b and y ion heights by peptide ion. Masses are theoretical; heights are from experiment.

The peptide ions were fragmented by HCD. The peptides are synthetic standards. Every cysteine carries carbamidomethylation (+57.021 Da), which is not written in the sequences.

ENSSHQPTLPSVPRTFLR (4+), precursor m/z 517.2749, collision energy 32
m/z = 175.119 | relInt = 40 | assignment = y1
m/z = 358.214 | relInt = 150 | assignment = y9+++
m/z = 395.240 | relInt = 20 | assignment = y6++
m/z = 444.774 | relInt = 20 | assignment = y7++
m/z = 488.290 | relInt = 120 | assignment = y8++
m/z = 536.817 | relInt = 1000 | assignment = y9++
m/z = 550.314 | relInt = 20 | assignment = y14+++
m/z = 579.325 | relInt = 10 | assignment = y15+++
m/z = 593.359 | relInt = 120 | assignment = y10++
m/z = 608.336 | relInt = 30 | assignment = y16+++
m/z = 643.883 | relInt = 40 | assignment = y11++
m/z = 646.350 | relInt = 20 | assignment = y17+++
m/z = 692.420 | relInt = 190 | assignment = y5
m/z = 756.438 | relInt = 30 | assignment = y13++

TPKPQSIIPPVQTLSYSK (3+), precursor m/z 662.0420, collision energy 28
m/z = 147.113 | relInt = 10 | assignment = y1
m/z = 234.145 | relInt = 10 | assignment = y2
m/z = 320.177 | relInt = 20 | assignment = b6++
m/z = 327.203 | relInt = 10 | assignment = b3
m/z = 376.719 | relInt = 40 | assignment = b7++
m/z = 433.261 | relInt = 10 | assignment = b8++
m/z = 481.787 | relInt = 10 | assignment = b9++
m/z = 484.240 | relInt = 10 | assignment = y4
m/z = 511.779 | relInt = 30 | assignment = y9++
m/z = 552.314 | relInt = 10 | assignment = b5
m/z = 560.306 | relInt = 1000 | assignment = y10++
m/z = 639.346 | relInt = 70 | assignment = b6
m/z = 698.372 | relInt = 20 | assignment = y6
m/z = 752.430 | relInt = 220 | assignment = b7
m/z = 826.430 | relInt = 30 | assignment = y7
m/z = 865.514 | relInt = 330 | assignment = b8
m/z = 925.499 | relInt = 20 | assignment = y8
m/z = 1022.552 | relInt = 100 | assignment = y9
m/z = 1119.604 | relInt = 330 | assignment = y10
m/z = 1232.688 | relInt = 10 | assignment = y11

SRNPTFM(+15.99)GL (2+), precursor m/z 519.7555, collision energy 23
m/z = 132.102 | relInt = 130 | assignment = y1
m/z = 189.123 | relInt = 700 | assignment = y2
m/z = 244.140 | relInt = 130 | assignment = b2
m/z = 336.159 | relInt = 590 | assignment = y3
m/z = 352.180 | relInt = 40 | assignment = b6++
m/z = 358.183 | relInt = 240 | assignment = b3
m/z = 425.697 | relInt = 540 | assignment = b7++
m/z = 454.208 | relInt = 450 | assignment = b8++
m/z = 455.236 | relInt = 30 | assignment = b4
m/z = 483.227 | relInt = 270 | assignment = y4
m/z = 556.284 | relInt = 410 | assignment = b5
m/z = 584.275 | relInt = 20 | assignment = y5
m/z = 681.328 | relInt = 220 | assignment = y6
m/z = 703.352 | relInt = 940 | assignment = b6
m/z = 795.371 | relInt = 130 | assignment = y7
m/z = 850.388 | relInt = 1000 | assignment = b7
m/z = 907.409 | relInt = 370 | assignment = b8

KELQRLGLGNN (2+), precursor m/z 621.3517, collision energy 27
m/z = 133.061 | relInt = 238 | assignment = y1
m/z = 247.104 | relInt = 143 | assignment = y2
m/z = 258.145 | relInt = 119 | assignment = b2
m/z = 304.125 | relInt = 214 | assignment = y3
m/z = 371.229 | relInt = 143 | assignment = b3
m/z = 413.251 | relInt = 48 | assignment = b7++
m/z = 417.209 | relInt = 119 | assignment = y4
m/z = 469.793 | relInt = 262 | assignment = b8++
m/z = 474.231 | relInt = 190 | assignment = y5
m/z = 492.783 | relInt = 48 | assignment = y9++
m/z = 498.303 | relInt = 119 | assignment = b9++
m/z = 499.287 | relInt = 48 | assignment = b4
m/z = 555.325 | relInt = 1000 | assignment = b10++
m/z = 587.315 | relInt = 143 | assignment = y6
m/z = 655.389 | relInt = 214 | assignment = b5
m/z = 743.416 | relInt = 262 | assignment = y7
m/z = 768.473 | relInt = 286 | assignment = b6
m/z = 825.494 | relInt = 190 | assignment = b7
m/z = 871.474 | relInt = 262 | assignment = y8
m/z = 938.578 | relInt = 262 | assignment = b8
m/z = 984.559 | relInt = 881 | assignment = y9
m/z = 995.600 | relInt = 119 | assignment = b9
m/z = 1109.643 | relInt = 71 | assignment = b10
m/z = 1113.601 | relInt = 667 | assignment = y10

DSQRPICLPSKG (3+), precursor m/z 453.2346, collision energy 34
m/z = 194.613 | relInt = 130 | assignment = y4++
m/z = 203.066 | relInt = 120 | assignment = b2
m/z = 204.134 | relInt = 340 | assignment = y2
m/z = 244.117 | relInt = 20 | assignment = b4++
m/z = 291.166 | relInt = 240 | assignment = y3
m/z = 292.643 | relInt = 80 | assignment = b5++
m/z = 349.185 | relInt = 30 | assignment = b6++
m/z = 388.219 | relInt = 1000 | assignment = y4
m/z = 429.200 | relInt = 60 | assignment = b7++
m/z = 487.226 | relInt = 160 | assignment = b4
m/z = 501.303 | relInt = 170 | assignment = y5
m/z = 514.289 | relInt = 100 | assignment = y9++
m/z = 578.319 | relInt = 140 | assignment = y10++
m/z = 584.279 | relInt = 20 | assignment = b5
m/z = 621.835 | relInt = 30 | assignment = y11++
m/z = 661.334 | relInt = 100 | assignment = y6
m/z = 697.363 | relInt = 180 | assignment = b6
m/z = 857.393 | relInt = 100 | assignment = b7
m/z = 871.471 | relInt = 20 | assignment = y8
m/z = 970.477 | relInt = 10 | assignment = b8

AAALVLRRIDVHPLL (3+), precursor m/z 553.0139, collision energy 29
m/z = 245.186 | relInt = 20 | assignment = y2
m/z = 342.239 | relInt = 130 | assignment = y3
m/z = 540.338 | relInt = 110 | assignment = b10++
m/z = 589.872 | relInt = 50 | assignment = b11++
m/z = 658.401 | relInt = 1000 | assignment = b12++
m/z = 757.980 | relInt = 10 | assignment = y13++
m/z = 763.470 | relInt = 20 | assignment = b14++

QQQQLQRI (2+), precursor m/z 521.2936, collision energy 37
m/z = 132.102 | relInt = 80 | assignment = y1
m/z = 257.124 | relInt = 290 | assignment = b2
m/z = 288.203 | relInt = 440 | assignment = y2
m/z = 385.183 | relInt = 120 | assignment = b3
m/z = 416.262 | relInt = 750 | assignment = y3
m/z = 455.746 | relInt = 770 | assignment = b7++
m/z = 529.346 | relInt = 670 | assignment = y4
m/z = 657.404 | relInt = 630 | assignment = y5
m/z = 785.463 | relInt = 1000 | assignment = y6
m/z = 913.521 | relInt = 60 | assignment = y7